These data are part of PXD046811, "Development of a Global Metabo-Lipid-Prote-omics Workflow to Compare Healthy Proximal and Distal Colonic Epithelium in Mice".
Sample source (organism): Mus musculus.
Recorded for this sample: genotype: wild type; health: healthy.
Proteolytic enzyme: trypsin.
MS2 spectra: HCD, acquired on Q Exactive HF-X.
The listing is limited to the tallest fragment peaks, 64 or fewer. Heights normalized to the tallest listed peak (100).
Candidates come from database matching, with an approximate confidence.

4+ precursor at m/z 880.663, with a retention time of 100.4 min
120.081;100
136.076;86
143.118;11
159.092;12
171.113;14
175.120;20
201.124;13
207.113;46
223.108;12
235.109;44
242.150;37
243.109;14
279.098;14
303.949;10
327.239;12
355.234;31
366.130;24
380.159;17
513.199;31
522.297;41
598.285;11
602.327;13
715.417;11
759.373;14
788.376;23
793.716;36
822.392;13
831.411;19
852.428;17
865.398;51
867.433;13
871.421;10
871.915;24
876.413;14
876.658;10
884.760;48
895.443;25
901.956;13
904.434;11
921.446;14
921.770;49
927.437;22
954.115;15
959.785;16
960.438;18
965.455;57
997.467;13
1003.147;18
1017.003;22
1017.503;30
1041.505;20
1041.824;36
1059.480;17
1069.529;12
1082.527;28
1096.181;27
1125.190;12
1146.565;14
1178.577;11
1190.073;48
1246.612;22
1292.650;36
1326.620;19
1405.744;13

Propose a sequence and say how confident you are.
FSYDLNQC[+57.0215]ISQMTEVKEQC[+57.0215]DERIEEVIR
ID confidence: 99%

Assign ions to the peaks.
120.081: imm. F
136.076: imm. Y
965.455: y23^3
884.760: y21^3
1190.073: y19^2
207.113: a2
235.109: b2
522.297: y8^2
793.716: y19^3
513.199: b4
1017.503: y16^2 iso1
1082.527: y17^2
366.130: int(SYD)
788.376: y12^2
927.437: y22^3
1246.612: y20^2
1017.003: y16^2
175.120: y1
1041.505: y25^3
1326.620: y21^2
831.411: y20^3
1003.147: y24^3
380.159: b3-H2O
852.428: y13^2
876.413: p-NH3^4
1146.565: y18^2
279.098: int(YD)
243.109: int(NQ)
901.956: y14^2
201.124: int(IS)
876.658: p-NH3^4 iso1

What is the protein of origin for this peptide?
Golgi membrane protein 1 (Golm1, Q91XA2), residues 152 to 179.

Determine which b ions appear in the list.
b2 and b4.